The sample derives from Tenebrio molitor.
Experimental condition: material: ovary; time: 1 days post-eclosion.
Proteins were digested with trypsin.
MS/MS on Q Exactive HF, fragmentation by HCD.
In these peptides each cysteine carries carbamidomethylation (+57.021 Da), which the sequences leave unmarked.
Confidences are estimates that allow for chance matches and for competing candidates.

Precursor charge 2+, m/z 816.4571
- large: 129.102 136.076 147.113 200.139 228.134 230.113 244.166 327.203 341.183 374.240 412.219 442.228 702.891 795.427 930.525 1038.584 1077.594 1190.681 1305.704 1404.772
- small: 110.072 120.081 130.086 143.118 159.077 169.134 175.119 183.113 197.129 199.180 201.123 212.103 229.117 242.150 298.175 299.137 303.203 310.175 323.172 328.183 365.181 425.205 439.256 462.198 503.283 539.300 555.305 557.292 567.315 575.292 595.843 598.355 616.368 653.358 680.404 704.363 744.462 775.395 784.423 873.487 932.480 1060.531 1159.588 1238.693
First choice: NLVDIFGEKLEAGVK
Match confidence: 99%
Other contenders: none
Elemental formula: C74H122N18O23 | Monoisotopic mass: 1630.8930 Da | Explained intensity: 60% | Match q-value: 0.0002 | Protein: Apolipophorin (GEV33_014302, A0A8J6LD42) | Organism: Tenebrio molitor | Observed mass: 1630.900 Da | Stretches of unproven order: N1-L2, G7-E8, G13-V14
Interpreted peaks: 120.081 imm. F, 129.102 y1-H2O, 130.086 y1-NH3, 147.113 y1, 200.139 a2, 201.123 int(DI-CO), 228.134 b2, 229.117 int(DI), 303.203 y3, 310.175 b3-NH3, 327.203 b3, 374.240 y4, 425.205 b4-NH3, 442.228 b4, 503.283 y5, 539.300 y10++, 595.843 y11++, 598.355 y6-H2O, 616.368 y6, 653.358 y12++, 702.891 y13++, 744.462 y7, 930.525 y9, 1077.594 y10, 1190.681 y11, 1305.704 y12, 1404.772 y13